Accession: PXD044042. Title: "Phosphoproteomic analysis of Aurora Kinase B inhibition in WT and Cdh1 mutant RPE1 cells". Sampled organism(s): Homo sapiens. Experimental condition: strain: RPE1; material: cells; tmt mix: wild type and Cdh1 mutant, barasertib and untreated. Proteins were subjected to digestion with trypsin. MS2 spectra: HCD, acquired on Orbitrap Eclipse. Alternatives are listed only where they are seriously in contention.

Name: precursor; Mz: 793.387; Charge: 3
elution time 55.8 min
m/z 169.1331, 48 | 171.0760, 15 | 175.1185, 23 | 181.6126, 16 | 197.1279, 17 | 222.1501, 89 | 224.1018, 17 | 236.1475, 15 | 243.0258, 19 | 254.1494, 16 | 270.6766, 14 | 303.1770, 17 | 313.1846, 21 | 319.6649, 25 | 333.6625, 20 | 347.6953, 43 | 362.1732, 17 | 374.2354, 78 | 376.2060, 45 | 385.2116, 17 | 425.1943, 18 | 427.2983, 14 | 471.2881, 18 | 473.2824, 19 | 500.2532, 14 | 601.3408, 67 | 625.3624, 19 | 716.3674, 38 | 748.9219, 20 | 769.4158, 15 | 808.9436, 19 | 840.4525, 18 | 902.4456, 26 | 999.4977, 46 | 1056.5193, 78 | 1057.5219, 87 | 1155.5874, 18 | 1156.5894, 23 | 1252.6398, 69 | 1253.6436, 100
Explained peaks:
y1 +R: 175.1185
y2 +Q: 303.1770
y4 +AV: 473.2824
y5 +Q: 601.3408
y6 +D: 716.3674
y7 +W: 902.4456
y8 +P: 999.4977
y8²⁺: 500.2532
y9 +G: 1056.5193
y10 +V: 1155.5874
y11 +P: 1252.6398
b2-H3PO4: 471.2881
b4-H3PO4: 625.3624
b6-H3PO4: 769.4158
b7-H3PO4: 840.4525
internal-PVG: 254.1494
y9 13C: 1057.5219
y10 13C: 1156.5894
y11 13C: 1253.6436
Top hit: [TMTpro]-S[Phospho]PPGSGASTPVGPWDQAVQR
Est. probability: 0.99
Competing matches: none
Calculated mass: 2377.1388 Da | Share of listed intensity explained: 55% | Bond coverage: 10 of 19 | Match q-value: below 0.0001 | Source protein: Protein phosphatase Slingshot homolog 3 (SSH3, Q8TE77) | Protein positions: 9-28